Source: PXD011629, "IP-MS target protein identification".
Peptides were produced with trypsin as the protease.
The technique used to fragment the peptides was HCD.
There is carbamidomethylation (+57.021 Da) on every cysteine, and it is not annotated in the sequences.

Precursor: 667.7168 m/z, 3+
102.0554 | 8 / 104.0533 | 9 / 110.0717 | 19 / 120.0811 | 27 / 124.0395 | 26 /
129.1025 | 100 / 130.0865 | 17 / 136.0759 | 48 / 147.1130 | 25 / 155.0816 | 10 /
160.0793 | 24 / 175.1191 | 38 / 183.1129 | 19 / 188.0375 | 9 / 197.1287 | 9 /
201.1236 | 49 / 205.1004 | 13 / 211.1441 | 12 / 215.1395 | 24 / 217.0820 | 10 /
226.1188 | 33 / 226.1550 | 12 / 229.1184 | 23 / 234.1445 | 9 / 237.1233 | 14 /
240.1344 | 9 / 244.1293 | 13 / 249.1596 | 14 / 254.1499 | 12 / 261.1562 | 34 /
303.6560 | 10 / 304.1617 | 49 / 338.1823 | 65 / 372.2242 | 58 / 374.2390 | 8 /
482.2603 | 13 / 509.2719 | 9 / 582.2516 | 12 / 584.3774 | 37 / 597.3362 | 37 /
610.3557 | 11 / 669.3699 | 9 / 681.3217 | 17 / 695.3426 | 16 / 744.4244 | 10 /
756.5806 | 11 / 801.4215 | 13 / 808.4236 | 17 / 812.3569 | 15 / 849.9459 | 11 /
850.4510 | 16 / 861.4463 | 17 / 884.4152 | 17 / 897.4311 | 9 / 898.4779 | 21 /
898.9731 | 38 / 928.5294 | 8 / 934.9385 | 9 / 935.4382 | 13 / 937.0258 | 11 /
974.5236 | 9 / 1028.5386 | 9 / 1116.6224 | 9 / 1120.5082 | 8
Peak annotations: y1 = 147.1130 | y2 = 261.1562 | y3 = 374.2390 | y5 = 584.3774 | y10 = 1116.6224 | y17 2+ = 937.0258 | b2 = 226.1550 | b6 = 610.3557 | y1-H2O = 129.1025 | y1-NH3 = 130.0865 | y2-NH3 = 244.1293 | b4-NH3 2+ = 183.1129 | immonium F = 120.0811
Proposed peptide: KPGVIDKFTSDTKPIINK (0.99)
Modifications: none | Precursor mass error: -1.0 ppm | Matched intensity: 25% | Bonds covered: 8 of 17 | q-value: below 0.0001 | Protein match: Nuclear pore complex protein Nup93 (NUP93, Q8N1F7) | Precursor neutral mass: 2000.129 Da